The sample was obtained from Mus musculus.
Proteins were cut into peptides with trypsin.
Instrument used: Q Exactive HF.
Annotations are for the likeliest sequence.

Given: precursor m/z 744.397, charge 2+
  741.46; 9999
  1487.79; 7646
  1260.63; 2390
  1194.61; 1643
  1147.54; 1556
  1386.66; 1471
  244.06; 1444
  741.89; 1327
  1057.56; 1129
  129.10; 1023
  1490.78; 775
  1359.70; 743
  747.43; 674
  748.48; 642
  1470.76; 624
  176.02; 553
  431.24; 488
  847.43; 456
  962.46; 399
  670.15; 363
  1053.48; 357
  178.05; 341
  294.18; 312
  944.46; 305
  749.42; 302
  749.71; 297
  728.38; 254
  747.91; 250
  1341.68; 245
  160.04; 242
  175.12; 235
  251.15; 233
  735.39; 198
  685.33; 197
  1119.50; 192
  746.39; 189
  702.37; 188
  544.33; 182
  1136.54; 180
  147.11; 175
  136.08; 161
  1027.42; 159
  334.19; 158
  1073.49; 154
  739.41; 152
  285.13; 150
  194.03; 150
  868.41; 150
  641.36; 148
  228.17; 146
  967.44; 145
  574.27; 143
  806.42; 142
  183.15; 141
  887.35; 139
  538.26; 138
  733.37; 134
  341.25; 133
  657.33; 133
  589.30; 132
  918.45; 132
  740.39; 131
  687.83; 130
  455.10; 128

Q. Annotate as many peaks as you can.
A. 147.11 = y1, 294.18 = y2, 431.24 = y3, 544.33 = y4, 847.43 = y7, 962.46 = y8, 1147.54 = y10, 574.27 = y10(2+), 1260.63 = y11, 1359.70 = y12, 228.17 = b2, 341.25 = b3, 641.36 = b6, 1057.56 = b10, 1194.61 = b11, 1341.68 = b12, 129.10 = y1-H2O, 1073.49 = y9-NH3, 589.30 = b11-NH3(2+), 735.39 = prec-H2O(2+), 1487.79 = prec

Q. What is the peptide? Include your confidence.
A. KVIGQDSSEIHFK
Reliability: 99%